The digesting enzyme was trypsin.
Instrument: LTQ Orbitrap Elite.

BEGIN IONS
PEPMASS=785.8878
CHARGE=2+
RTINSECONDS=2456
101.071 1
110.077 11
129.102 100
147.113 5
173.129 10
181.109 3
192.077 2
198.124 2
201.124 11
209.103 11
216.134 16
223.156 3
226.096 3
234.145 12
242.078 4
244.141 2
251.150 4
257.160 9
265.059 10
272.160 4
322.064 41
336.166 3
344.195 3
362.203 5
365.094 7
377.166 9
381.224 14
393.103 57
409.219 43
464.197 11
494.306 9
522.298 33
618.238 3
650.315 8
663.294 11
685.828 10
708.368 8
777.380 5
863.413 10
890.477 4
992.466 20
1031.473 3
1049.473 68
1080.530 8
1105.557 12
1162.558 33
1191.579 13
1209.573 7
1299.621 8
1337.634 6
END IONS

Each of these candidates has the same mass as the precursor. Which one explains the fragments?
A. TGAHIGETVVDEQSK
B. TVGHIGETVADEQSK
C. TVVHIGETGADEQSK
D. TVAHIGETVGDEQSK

Option D: TVAHIGETVGDEQSK.

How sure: confident, 99%
Labelled peaks:
m/z 147.113: y1
m/z 234.145: y2
m/z 362.203: y3
m/z 663.294: y6
m/z 863.413: y8
m/z 1049.473: y10
m/z 1162.558: y11
m/z 1299.621: y12
m/z 650.315: y12^2+
m/z 685.828: y13^2+
m/z 201.124: b2
m/z 272.160: b3
m/z 409.219: b4
m/z 522.298: b5
m/z 708.368: b7
m/z 1080.530: b11
m/z 1209.573: b12
m/z 1337.634: b13
m/z 129.102: y1-18
m/z 216.134: y2-18
m/z 344.195: y3-18
m/z 1031.473: y10-18
m/z 890.477: b9-18
m/z 173.129: a2
m/z 381.224: a4
m/z 494.306: a5
m/z 777.380: parent-17^2+
m/z 181.109: int. AH-28
m/z 209.103: int. AH
m/z 223.156: int. HI-28
m/z 251.150: int. HI
m/z 101.071: imm Q